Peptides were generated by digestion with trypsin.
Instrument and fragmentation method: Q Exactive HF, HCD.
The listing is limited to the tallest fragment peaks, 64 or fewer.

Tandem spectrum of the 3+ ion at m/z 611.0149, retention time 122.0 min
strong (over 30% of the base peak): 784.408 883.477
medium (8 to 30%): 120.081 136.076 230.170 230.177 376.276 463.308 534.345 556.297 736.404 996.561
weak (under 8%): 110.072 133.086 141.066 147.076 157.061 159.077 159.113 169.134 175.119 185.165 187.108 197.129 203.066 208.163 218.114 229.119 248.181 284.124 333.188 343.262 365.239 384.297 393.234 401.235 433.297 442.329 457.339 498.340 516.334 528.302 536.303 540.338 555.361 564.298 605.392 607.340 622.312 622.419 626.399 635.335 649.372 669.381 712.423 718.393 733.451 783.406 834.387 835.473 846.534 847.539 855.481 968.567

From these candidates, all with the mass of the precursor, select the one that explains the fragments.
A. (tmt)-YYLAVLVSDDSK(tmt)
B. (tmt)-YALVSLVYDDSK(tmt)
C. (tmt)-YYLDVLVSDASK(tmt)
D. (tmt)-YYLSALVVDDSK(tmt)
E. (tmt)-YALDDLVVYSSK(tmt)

C, namely (tmt)-YYLDVLVSDASK(tmt). Count of matched b and y ions: 5 for A, 3 for B, 12 for C, 5 for D and 3 for E.

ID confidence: 99%
Fragment assignments: y1 (376.276), y2 (463.308), y3 (534.345), y4 (649.372), y5 (736.404), y6 (835.473), b1 (393.234), b2 (556.297), b3 (669.381), b4 (784.408), b5 (883.477), b6 (996.561), y3-H2O (516.334), y5-H2O (718.393), a1 (365.239), a2 (528.302), a5 (855.481), a6 (968.567), AS-H2O internal (141.066), AS internal (159.077), VS-CO internal (159.113), VS internal (187.108), SD internal (203.066), LD internal (229.119), Y immonium (136.076), tag ion (230.170)